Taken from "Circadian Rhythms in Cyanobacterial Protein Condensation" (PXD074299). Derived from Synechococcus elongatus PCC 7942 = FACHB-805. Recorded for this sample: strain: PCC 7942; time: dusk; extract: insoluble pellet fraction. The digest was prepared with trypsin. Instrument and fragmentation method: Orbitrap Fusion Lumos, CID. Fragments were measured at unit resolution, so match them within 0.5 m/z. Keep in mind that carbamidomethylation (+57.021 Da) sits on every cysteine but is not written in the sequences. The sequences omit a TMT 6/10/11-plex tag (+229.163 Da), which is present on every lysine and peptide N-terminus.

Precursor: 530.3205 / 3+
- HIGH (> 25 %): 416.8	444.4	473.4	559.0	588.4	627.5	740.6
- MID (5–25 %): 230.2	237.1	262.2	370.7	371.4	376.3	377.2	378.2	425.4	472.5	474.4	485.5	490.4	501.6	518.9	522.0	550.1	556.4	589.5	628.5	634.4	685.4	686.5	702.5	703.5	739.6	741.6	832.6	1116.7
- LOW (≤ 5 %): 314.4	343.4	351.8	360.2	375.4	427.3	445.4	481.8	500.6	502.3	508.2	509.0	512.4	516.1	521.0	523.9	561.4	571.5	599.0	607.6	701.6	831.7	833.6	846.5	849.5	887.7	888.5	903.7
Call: AIAAALFNDPK [99%]
Mods: only the fixed ones
Formula: C68[13C]8H123N15[15N]2O19
Bonds covered: 8 of 10
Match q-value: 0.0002
Protein match: Extracellular solute-binding protein, family 3 (Synpcc7942_0246, Q31RP1)
Neutral mass: 1587.940 Da
Interpreted peaks:
- y2++, 237.1
- b5++, 314.4
- b6++, 370.7
- y1, 376.3
- y5++, 425.4
- b7++, 444.4
- y2, 473.4
- y2 M+1, 474.4
- y6++, 481.8
- b3, 485.5
- b9-H2O++, 550.1
- b4, 556.4
- b9++, 559.0
- y3, 588.4
- y3 M+1, 589.5
- b10++, 607.6
- b5, 627.5
- b5 M+1, 628.5
- y4-NH3, 685.4
- y4-NH3 M+1, 686.5
- y4, 702.5
- y4 M+1, 703.5
- b6, 740.6
- b6 M+1, 741.6
- y5-NH3, 832.6
- y5-NH3 M+1, 833.6
- y5, 849.5
- b7, 887.7
- b9, 1116.7